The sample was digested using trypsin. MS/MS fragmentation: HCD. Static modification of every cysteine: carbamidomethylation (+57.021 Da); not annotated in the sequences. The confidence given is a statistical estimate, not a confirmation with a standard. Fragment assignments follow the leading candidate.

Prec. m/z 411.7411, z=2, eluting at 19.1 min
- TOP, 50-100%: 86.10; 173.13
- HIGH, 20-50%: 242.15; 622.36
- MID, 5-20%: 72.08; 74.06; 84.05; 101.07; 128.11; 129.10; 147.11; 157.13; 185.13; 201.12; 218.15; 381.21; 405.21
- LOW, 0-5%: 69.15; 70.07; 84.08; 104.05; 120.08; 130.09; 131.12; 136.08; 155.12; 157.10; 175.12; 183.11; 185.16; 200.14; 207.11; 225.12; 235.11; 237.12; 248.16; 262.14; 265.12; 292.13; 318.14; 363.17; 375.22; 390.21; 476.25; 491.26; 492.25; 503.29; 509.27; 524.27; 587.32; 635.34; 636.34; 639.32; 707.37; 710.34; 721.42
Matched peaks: 173.13 (a2), 86.10 (imm L/I), 622.36 (y5), 242.15 (int. LQ), 381.21 (y3), 201.12 (b2), 101.07 (imm Q), 72.08 (imm V), 74.06 (a1), 129.10 (y1-H2O), 147.11 (y1), 218.15 (y2), 405.21 (int. LQY), 84.05 (imm Q-NH3), 492.25 (y4-NH3), 509.27 (y4), 84.08 (imm K-NH3), 130.09 (y1-NH3), 136.08 (imm Y), 491.26 (y4-H2O), 721.42 (y6), 363.17 (int. QYA), 235.11 (int. YA), 476.25 (int. LQYA), 292.13 (int. QY), 587.32 (b5-H2O), 200.14 (y2-H2O), 183.11 (b2-H2O), 207.11 (int. YA-CO)
Candidates:
* TVLQYAK	0.99
Mods: none
Calculated monoisotopic mass: 821.4647 Da
Intensity explained: 83%
Bonds covered: 6 of 6
Measured neutral mass: 821.468 Da